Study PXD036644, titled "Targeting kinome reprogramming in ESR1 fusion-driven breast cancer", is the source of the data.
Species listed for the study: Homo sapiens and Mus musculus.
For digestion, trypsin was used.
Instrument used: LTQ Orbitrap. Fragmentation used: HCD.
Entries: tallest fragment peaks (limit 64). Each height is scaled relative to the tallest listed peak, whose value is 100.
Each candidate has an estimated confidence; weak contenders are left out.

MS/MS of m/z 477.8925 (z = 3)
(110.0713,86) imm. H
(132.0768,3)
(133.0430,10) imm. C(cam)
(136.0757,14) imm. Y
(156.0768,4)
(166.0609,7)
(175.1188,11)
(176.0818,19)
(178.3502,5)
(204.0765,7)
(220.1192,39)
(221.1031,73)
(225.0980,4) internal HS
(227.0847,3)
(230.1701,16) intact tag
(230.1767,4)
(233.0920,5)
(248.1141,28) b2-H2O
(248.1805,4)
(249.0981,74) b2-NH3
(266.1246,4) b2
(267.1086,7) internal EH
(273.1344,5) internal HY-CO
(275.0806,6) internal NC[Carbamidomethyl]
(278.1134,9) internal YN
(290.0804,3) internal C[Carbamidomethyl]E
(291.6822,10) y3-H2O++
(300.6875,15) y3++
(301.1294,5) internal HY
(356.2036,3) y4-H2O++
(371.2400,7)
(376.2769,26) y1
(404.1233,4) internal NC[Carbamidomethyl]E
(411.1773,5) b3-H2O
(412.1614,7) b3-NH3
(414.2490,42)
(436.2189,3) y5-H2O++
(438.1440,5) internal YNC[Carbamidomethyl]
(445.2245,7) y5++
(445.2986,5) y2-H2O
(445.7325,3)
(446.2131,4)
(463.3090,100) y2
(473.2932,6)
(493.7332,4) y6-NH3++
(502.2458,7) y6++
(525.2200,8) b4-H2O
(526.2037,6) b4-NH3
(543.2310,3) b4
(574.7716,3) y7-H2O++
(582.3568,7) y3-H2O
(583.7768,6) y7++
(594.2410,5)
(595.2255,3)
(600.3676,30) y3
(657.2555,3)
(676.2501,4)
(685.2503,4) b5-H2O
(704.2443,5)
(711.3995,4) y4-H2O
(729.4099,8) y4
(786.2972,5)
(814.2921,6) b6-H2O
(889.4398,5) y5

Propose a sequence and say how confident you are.
QHYNC[Carbamidomethyl]EHSK[TMT6plex]
Est. probability: 99%

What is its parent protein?
Serpin H1 (SERPINH1, P50454, Homo sapiens), residues 152 to 160 (not unique: other genes encoding it, 1).